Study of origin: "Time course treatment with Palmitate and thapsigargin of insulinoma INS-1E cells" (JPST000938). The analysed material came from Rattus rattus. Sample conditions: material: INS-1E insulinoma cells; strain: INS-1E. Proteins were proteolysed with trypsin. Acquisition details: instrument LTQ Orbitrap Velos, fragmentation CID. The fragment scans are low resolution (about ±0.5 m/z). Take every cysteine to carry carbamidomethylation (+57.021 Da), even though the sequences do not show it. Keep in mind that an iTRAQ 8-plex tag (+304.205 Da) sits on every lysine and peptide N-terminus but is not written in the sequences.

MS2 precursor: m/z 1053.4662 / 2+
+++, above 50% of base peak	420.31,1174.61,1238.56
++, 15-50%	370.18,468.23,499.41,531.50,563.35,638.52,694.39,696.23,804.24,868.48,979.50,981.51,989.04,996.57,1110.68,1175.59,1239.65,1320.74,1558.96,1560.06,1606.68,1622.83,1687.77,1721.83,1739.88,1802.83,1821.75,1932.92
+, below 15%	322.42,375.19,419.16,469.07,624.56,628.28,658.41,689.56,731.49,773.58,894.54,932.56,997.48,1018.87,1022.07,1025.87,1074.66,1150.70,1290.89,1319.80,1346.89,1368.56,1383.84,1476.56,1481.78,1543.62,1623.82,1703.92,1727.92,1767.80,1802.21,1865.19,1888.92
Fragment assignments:
420.31  b1
563.35  y4
868.48  b5
979.50  y7-17
981.51  b6
996.57  y7
997.48  y7 iso1
1110.68  b7
1238.56  y9
1239.65  y9 iso1
1543.62  b10
1767.80  b12-17
Rank 1: DM[Oxidation]GEDLECLCQIM[Oxidation]R (near certain, 99%)
Modified residues: oxidation on M2 and oxidation on M13
Elemental formula: C76[13C]7H140N23[15N]O31S4
Calculated monoisotopic mass: 2104.9204 Da
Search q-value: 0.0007
Precursor neutral mass: 2104.918 Da